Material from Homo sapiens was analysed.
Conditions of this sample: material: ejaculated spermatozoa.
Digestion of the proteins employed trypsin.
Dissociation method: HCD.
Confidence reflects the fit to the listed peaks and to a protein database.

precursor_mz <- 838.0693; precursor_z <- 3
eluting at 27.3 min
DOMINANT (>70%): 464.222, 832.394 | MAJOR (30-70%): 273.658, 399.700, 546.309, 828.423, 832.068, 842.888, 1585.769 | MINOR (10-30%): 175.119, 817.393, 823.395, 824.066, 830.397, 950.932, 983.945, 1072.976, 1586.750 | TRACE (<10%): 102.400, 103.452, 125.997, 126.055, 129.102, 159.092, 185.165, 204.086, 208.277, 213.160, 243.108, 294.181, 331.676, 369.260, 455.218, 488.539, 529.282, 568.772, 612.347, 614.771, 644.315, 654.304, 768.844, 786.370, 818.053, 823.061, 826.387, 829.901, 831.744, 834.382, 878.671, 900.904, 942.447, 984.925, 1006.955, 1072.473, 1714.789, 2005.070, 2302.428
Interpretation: VLRNETN[+0.9840]NQTIWDEHDNRTR
Estimated probability: 99%
Alternatives: none found
Elemental formula: C103H162N36O38; Calculated monoisotopic mass: 2511.1851 Da; Precursor error: +0.4 ppm; Explained intensity: 72%; Protein: Tektin-2 (TEKT2, Q9UIF3); Protein positions: 44-63; Protein's organism: Homo sapiens; Measured neutral mass: 2511.186 Da
Peak annotations: 159.092 immonium W, 175.119 y1, 185.165 a2, 213.160 b2, 243.108 internal NQ, 273.658 y4^2, 369.260 b3, 399.700 y6^2, 455.218 y7-18^2, 464.222 y7^2, 529.282 y4-17, 546.309 y4, 612.347 b5, 614.771 y9^2, 644.315 y5-17, 828.423 b7, 832.068 p-18^3, 832.394 p-17^3, 834.382 y13-17^2, 842.888 y13^2, 942.447 b8, 950.932 y15^2, 983.945 b16^2, 1072.473 y17^2, 1585.769 b13, 1714.789 b14